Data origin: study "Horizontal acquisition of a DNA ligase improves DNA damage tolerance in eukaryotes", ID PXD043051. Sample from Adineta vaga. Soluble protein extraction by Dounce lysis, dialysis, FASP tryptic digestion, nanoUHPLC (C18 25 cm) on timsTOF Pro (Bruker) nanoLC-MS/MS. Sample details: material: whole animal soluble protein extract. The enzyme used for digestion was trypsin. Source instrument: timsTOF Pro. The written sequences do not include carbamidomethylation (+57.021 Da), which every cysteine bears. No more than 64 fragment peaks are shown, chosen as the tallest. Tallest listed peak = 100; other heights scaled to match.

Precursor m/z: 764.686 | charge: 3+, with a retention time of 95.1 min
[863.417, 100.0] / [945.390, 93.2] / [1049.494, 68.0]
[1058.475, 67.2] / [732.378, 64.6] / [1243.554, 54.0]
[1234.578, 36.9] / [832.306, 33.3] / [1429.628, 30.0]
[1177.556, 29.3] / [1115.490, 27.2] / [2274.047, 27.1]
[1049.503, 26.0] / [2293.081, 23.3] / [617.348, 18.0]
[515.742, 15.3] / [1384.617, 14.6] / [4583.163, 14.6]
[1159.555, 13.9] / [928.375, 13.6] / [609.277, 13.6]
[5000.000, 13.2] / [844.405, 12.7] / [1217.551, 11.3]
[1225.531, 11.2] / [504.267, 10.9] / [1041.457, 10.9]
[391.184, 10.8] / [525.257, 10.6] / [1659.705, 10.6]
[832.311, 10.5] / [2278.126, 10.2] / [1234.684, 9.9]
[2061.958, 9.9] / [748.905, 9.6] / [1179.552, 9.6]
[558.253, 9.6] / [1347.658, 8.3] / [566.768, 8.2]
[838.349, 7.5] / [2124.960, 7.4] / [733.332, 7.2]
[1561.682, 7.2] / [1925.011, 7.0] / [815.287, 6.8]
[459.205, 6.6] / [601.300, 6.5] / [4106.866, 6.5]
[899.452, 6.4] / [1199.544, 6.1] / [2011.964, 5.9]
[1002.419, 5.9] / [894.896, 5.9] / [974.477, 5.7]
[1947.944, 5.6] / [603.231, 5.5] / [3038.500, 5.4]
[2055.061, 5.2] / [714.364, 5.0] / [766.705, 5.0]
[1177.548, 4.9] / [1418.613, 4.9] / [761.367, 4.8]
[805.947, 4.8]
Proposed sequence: DNDSREDLLGQWMDLIDEK, 0.99
Modified residues: none
Intensity explained: 70%
Order not fixed by the main ion series: D1-D3, S4-D7, D17-K19
Peaks accounted for: y(3)+ 391.184, y(4)+ 504.267, y(8)++ 525.257, b(10)++ 558.253, y(10)-NH3++ 609.277, y(5)+ 617.348, y(6)-H2O+ 714.364, y(6)+ 732.378, b(7)-NH3+ 815.287, b(7)+ 832.306, b(14)++ 838.349, y(14)-NH3++ 844.405, y(7)+ 863.417, b(15)++ 894.896, b(8)+ 945.390, y(16)++ 974.477, b(9)-NH3+ 1041.457, y(8)+ 1049.494, b(9)+ 1058.475, b(10)+ 1115.490, y(9)-H2O+ 1159.555, y(9)+ 1177.556, y(10)-NH3+ 1217.551, b(11)-H2O+ 1225.531, y(10)+ 1234.578, b(11)+ 1243.554, y(11)+ 1347.658, b(12)+ 1429.628, y(16)+ 1947.944